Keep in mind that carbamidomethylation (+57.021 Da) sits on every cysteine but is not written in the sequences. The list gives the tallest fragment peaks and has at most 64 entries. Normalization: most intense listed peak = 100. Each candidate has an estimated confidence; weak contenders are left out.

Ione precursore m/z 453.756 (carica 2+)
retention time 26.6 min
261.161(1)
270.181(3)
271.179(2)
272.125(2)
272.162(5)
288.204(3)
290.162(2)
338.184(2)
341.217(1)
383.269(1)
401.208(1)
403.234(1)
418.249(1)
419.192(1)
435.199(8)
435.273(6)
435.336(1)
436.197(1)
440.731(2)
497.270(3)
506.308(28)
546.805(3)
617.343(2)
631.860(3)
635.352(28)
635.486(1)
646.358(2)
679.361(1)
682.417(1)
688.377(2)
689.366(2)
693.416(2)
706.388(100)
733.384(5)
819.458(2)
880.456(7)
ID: SLAEAFLR, probability 0.99
PTMs: none | Formula: C41H67N11O12 | Share of listed intensity explained: 78% | Protein's organism: Myxococcus xanthus
Assigned peaks:
288.204 y2
435.273 y3
506.308 y4
635.352 y5
706.388 y6
272.162 b3
401.208 b4
271.179 y2-NH3
418.249 y3-NH3
617.343 y5-H2O
688.377 y6-H2O
689.366 y6-NH3
261.161 int FL
272.125 int AEA
419.192 int AEAF

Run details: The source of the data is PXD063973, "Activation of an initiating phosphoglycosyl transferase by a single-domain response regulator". The material is from Myxococcus xanthus DK 1622. Experimental condition: strain: DK1622 background; material: cells. Digestion protease: trypsin. The spectra come from Orbitrap Exploris 480, and fragmentation was by HCD.